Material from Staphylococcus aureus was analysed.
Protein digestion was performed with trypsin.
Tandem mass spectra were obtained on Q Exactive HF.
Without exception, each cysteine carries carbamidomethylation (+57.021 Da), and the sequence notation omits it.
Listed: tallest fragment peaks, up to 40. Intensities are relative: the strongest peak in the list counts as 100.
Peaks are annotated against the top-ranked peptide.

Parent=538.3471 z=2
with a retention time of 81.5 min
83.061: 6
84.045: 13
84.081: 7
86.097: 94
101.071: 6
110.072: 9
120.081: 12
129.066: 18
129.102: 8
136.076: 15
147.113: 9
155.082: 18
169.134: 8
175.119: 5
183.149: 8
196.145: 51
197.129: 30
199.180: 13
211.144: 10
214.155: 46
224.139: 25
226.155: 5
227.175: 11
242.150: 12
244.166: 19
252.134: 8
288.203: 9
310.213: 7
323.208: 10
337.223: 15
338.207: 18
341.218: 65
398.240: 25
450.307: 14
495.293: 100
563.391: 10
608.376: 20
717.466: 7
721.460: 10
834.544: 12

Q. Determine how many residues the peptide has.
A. The peptide is 10 residues long.

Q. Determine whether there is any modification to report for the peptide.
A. Modifications to report: none.

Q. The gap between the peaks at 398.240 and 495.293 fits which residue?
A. Delta = 97.053; match: proline (P) (residue mass 97.053).

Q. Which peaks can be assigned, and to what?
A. 147.113 [y1 +K], 244.166 [y2 +P], 341.218 [y3 +P], 398.240 [y4 +G], 495.293 [y5 +P], 608.376 [y6 +L], 721.460 [y7 +L], 834.544 [y8 +I], 242.150 [b2 +QI], 129.102 [y1-H2O], 226.155 [y2-H2O], 323.208 [y3-H2O], 224.139 [b2-H2O], 337.223 [b3-H2O], 338.207 [b3-NH3], 450.307 [b4-H2O], 563.391 [b5-H2O], 717.466 [b7-H2O], 101.071 [a1], 214.155 [a2], 155.082 [internal PG], 183.149 [internal LP-CO], 199.180 [internal II-CO], 211.144 [internal LP], 227.175 [internal II], 252.134 [internal PGP], 84.045 [imm Q-NH3], 84.081 [imm K-NH3], 86.097 [imm L/I]

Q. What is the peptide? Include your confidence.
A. QIILLPGPPK (prob. 99%)

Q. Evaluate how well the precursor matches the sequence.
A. The expected m/z is 538.3473, making the error -0.4 ppm.

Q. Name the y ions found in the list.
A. y1, y2, y3, y4, y5, y6, y7 and y8.

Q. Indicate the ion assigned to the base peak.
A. The peak at m/z 495.293 comes from y5, that is, the last 5 residues (PGPPK), charge 1+.

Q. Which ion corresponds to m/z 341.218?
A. m/z 341.218 represents y3, namely the last 3 residues (PPK), charge 1+.